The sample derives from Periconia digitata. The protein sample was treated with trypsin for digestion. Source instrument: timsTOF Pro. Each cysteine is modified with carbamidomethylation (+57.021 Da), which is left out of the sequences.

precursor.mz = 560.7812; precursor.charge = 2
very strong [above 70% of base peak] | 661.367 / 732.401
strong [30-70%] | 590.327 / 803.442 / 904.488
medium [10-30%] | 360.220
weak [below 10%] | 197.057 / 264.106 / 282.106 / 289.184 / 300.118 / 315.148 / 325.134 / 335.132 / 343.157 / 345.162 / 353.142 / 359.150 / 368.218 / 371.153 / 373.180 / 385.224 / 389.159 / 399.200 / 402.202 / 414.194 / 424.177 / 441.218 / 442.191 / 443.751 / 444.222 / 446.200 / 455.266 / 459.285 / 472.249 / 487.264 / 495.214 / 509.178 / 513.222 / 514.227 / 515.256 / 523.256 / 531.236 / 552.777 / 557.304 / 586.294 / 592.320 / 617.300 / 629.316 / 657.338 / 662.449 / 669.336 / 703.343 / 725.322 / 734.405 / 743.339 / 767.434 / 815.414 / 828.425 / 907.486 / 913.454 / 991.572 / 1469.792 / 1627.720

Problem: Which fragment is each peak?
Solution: 289.184: y3 | 360.220: y4 | 459.285: y5 | 590.327: y6 | 661.367: y7 | 732.401: y8 | 803.442: y9 | 904.488: y10 | 389.159: b4 | 531.236: b6 | 487.264: y11-H2O^2+ | 300.118: b3-H2O | 371.153: b4-H2O | 442.191: b5-H2O | 513.222: b6-H2O | 743.339: b8-H2O

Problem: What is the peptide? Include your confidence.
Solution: ESTAAAMVAAAK
Posterior probability: 99%

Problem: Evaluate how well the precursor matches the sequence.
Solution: Calculated m/z: 560.7870; error: -10.3 ppm.

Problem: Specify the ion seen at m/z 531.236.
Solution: m/z 531.236 is labelled b6, which refers to the first 6 residues (ESTAAA), charge 1+.

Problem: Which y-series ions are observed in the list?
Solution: y3, y4, y5, y6, y7, y8, y9 and y10.

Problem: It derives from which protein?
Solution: ATP synthase subunit 9, mitochondrial (PDIGIT_LOCUS383, A0A9W4XD21), residues 70 to 81.